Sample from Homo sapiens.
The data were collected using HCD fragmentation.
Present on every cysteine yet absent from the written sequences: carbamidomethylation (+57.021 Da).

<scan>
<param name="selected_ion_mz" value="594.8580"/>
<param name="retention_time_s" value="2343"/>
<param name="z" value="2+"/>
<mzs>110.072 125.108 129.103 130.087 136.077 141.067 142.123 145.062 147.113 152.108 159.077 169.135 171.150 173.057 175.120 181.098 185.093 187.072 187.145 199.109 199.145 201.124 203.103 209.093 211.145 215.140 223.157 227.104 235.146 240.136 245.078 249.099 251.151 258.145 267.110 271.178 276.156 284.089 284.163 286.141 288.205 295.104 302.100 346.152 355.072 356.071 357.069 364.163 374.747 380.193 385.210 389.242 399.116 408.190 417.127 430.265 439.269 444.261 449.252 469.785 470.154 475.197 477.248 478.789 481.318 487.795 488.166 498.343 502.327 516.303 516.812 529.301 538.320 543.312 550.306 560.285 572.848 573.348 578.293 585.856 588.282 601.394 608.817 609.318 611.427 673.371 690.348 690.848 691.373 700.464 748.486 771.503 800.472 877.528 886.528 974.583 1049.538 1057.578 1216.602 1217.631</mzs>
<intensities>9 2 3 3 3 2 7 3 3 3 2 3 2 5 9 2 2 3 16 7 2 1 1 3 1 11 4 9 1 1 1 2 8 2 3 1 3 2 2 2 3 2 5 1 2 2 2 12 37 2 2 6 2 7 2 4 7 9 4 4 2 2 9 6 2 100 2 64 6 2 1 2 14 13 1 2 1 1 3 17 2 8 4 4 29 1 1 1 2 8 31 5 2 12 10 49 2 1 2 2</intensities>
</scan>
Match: LTPEHLPLLR
Conf.: 99%
Modified residues: none
Elemental formula: C55H93N15O14
Calculated monoisotopic mass: 1187.7026 Da
Precursor error: -1.0 ppm
Backbone bonds with an ion: 8 of 9
Protein: m7GpppX diphosphatase (DCPS, Q96C86)
Taxon: Homo sapiens
Measured neutral mass: 1187.701 Da
Residues whose order the peaks leave open: P7-L8
Assignments: imm. H 110.072; y1 175.120; internal TP-H2O 181.098; a2 187.145; internal TP 199.109; internal PE-H2O 209.093; internal LP 211.145; b2 215.140; internal HL-CO 223.157; internal PE 227.104; internal EH-H2O 249.099; internal HL 251.151; internal EH 267.110; y2-NH3 271.178; y2 288.205; internal PEH-H2O 346.152; internal PEH 364.163; y6^2+ 374.747; internal EHL 380.193; y7-H2O^2+ 430.265; y7^2+ 439.269; internal PEHL 477.248; y8-H2O^2+ 478.789; y4-NH3 481.318; y8^2+ 487.795; y4 498.343; y9^2+ 538.320; b5-H2O 560.285; b5 578.293; precursor-H2O^2+ 585.856; y5 611.427; b6-H2O 673.371; y6 748.486; y7 877.528; y8 974.583
Likely also present: DGEDAVVILEK, charge 2, m/z 594.31; its peaks: y1 147.113; b2 173.057; y2 276.156; b3 302.100; y3 389.242; b4 417.127; b5 488.166; y4 502.327; y5 601.394; y6 700.464; y7 771.503; y8 886.528